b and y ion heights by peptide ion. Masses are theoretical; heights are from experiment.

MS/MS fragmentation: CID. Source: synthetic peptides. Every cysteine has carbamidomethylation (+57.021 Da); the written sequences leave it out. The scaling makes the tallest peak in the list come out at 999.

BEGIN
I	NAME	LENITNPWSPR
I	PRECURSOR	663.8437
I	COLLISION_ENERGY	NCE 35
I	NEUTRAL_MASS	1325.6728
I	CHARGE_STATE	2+
 Peak m/z  Relative annotation
=============================
  642.336       999        y5
  857.426       669        y7
  756.379       368        y6
  359.204       261        y3
  685.352       211        b6
  272.172       174        y2
  470.261       169        b4
 1084.553       155        y9
  968.484       148        b8
  357.177       146        b3
 1055.516       145        b9
  571.309       135        b5
  542.780       104      y9^2
  970.510       103        y8
  607.302        96     y10^2
  545.283        61        y4
  243.134        56        b2
  782.404        30        b7
  429.217        14      y7^2
 1152.568         6       b10
 1213.596         3       y10
END

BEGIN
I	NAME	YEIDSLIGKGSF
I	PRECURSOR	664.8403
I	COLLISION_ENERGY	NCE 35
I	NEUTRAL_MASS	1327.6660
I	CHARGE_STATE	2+
 Peak m/z  Relative annotation
=============================
  495.256       999        y5
  608.256       603        b5
  608.340       603        y6
  293.113       402        b2
 1036.567       400       y10
  721.340       377        b6
  721.424       377        y7
  834.424       304        b7
  923.483       300        y9
  808.456       212        y8
  582.301       190     b11^2
 1163.594       173       b11
  521.224       128        b4
 1019.541       120        b9
  438.235       109        y4
  406.197        77        b3
 1076.562        76       b10
  891.446        54        b8
  518.787        47     y10^2
  310.140        42        y3
  253.118        38        y2
 1165.610        20       y11
  510.274        10      b9^2
  538.785         8     b10^2
  462.245         8      y9^2
  361.216         7      y7^2
  404.732         2      y8^2
  304.674         2      y6^2
END

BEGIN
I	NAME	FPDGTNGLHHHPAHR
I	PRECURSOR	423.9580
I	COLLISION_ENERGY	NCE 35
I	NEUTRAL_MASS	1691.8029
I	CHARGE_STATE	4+
 Peak m/z  Relative annotation
=============================
  515.919       999     y14^3
  483.568       590     y13^3
  240.638       255      y4^2
  607.279       188     b11^2
  383.215       107        y3
  445.226       105     y12^3
  446.226        87      y7^2
  480.268        68        y4
  506.904        57     b14^3
  377.696        55      y6^2
  245.128        48        b2
  405.188        42     b11^3
  538.749        41     b10^2
  667.335        41     y12^2
  531.279        35      y9^2
  175.119        33        y1
  312.178        33        y2
  297.820        28      y7^3
  461.218        24     b13^3
  470.220        23      b9^2
  588.300        22     y10^2
  724.848        21     y13^2
  689.289        21        b7
  309.167        19      y5^2
  360.155        18        b3
  617.327        17        y5
  354.522        16      y9^3
  502.768        12      y8^2
  518.225         9        b5
  128.410         9      y3^3
  335.514         9      y8^3
  691.323         8     b13^2
  638.824         7     y11^2
 1076.491         4       b10
  632.267         3        b6
  939.432         3        b9
  802.373         2        b8
  655.805         2     b12^2
  754.386         2        y6
  252.133         2      y6^3
 1061.550         1        y9
  192.111         1      y3^2
  759.853         1     b14^2
  206.447         1      y5^3
  891.444         1        y7
  773.375         1     y14^2
END

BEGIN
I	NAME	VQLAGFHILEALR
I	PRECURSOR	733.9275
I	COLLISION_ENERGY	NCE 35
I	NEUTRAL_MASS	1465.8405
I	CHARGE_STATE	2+
 Peak m/z  Relative annotation
=============================
  620.364       999     y11^2
  601.367       743        y5
 1055.600       740        y9
  851.510       569        y7
 1126.637       519       y10
 1239.721       499       y11
  714.451       271        y6
  488.283       264        y4
  563.822       264     y10^2
  998.578       226        y8
  866.488       179        b8
  341.218       176        b3
 1108.615       154       b10
  228.134       145        b2
  359.240       134        y3
  753.404       119        b7
  979.572       114        b9
  528.303        87      y9^2
 1292.736        85       b12
  684.393        80     y12^2
  616.345        61        b6
  412.255        46        b4
 1179.652        44       b11
  426.259        41      y7^2
  288.203        23        y2
  469.277        18        b5
  590.330         9     b11^2
  554.811         5     b10^2
  646.872         4     b12^2
  377.206         4      b7^2
 1367.779         3       y12
  490.290         1      b9^2
END